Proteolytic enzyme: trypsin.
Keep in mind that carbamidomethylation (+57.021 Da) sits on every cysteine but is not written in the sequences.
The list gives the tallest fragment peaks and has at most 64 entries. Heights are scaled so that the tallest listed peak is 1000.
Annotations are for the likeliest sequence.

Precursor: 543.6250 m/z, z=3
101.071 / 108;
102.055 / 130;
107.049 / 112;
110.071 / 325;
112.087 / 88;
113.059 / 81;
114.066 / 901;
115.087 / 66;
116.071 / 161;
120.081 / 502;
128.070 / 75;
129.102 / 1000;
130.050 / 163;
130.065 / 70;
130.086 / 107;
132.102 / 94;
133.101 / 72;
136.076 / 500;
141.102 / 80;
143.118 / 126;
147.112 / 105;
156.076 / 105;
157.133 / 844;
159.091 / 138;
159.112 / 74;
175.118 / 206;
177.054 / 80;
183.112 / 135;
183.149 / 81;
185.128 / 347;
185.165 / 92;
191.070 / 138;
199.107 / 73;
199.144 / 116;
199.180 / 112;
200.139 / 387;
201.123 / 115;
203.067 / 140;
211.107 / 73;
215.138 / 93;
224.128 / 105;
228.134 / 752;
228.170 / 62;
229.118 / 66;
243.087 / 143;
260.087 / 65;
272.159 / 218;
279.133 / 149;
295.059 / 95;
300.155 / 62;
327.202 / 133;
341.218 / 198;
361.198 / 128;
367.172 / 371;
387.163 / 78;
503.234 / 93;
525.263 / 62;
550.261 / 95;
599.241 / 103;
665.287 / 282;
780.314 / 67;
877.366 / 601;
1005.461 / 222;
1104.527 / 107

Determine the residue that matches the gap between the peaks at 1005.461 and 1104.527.
A difference of 99.066 is observed; it matches valine (V), residue mass 99.068.

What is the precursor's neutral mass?
(m/z − 1.00728) × 3 = 1627.853 Da.

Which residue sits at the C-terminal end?
Residue: tyrosine (Y).

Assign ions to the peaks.
112.09 Imm-R-NH3; 136.08 Imm-Y; 157.13 a2; 185.13 b2; 279.13 y2; 327.20 NLV internal; 341.22 LIN internal; 387.16 DDR internal; 503.23 y8 2+; 550.26 y4; 599.24 PDDRD internal; 665.29 y5; 780.31 y6; 877.37 y7; 1005.46 y8; 1104.53 y9

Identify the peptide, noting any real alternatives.
ALINLVKPDDRDPY - 99%

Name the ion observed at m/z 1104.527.
At m/z 1104.527: y9, corresponding to the last 9 residues (VKPDDRDPY), charge 1+.

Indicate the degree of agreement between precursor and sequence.
Computed m/z 543.6263, giving -2.3 ppm error.